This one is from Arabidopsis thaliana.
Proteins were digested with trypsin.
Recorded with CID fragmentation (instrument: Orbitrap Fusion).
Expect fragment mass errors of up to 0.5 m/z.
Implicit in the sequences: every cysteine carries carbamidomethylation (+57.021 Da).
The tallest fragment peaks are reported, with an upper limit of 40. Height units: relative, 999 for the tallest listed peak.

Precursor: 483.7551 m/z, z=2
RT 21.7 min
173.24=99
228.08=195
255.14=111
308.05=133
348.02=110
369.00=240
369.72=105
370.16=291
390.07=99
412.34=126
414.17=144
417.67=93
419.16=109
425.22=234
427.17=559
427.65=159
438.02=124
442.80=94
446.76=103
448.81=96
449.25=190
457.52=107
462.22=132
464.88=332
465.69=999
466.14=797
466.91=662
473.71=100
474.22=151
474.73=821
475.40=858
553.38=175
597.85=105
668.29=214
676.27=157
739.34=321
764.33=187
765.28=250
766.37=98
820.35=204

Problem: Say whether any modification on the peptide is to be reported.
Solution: Modifications to report: none.

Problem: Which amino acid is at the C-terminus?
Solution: It is arginine (R).

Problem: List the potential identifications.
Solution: LNADKYSR, 99%

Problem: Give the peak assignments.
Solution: 425.22: y3 +YSR, 553.38: y4 +K, 668.29: y5 +D, 739.34: y6 +A, 370.16: y6^2, 427.17: y7^2 +N, 228.08: b2 +LN, 414.17: b4 +AD, 764.33: a7, 474.73: precursor-H2O^2

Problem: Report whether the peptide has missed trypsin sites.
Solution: Yes, 1: after K5.